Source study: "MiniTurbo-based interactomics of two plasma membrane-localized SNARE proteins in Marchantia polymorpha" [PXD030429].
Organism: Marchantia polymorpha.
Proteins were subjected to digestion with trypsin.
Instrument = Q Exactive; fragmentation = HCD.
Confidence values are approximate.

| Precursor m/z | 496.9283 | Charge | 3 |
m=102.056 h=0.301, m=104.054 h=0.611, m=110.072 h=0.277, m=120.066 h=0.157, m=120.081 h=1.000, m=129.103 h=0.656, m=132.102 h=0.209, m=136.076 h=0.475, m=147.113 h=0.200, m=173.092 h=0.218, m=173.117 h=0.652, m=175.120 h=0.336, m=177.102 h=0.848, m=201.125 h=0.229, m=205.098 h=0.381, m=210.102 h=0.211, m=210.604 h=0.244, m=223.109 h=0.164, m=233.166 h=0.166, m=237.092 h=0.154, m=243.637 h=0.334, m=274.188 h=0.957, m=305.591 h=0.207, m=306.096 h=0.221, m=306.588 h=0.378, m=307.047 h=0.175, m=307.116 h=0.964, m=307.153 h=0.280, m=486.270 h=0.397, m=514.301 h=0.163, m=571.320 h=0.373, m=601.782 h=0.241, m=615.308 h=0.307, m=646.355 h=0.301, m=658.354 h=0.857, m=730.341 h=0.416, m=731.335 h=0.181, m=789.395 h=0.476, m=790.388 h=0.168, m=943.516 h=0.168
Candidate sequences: {"SKIPGYLDEPDVR": "almost certain, 98%"}
Modifications: none | Molecular formula: C66H105N17O22 | Error: +0.7 ppm | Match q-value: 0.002 | Order not shown by the fragments: S1-Y6, P10-D11
Peak identities: 274.188 is y2, 136.076 is Y immonium, 730.341 is y6, 486.270 is y4, 175.120 is y1, 243.637 is y4^2, 615.308 is y5, 102.056 is E immonium, 646.355 is b6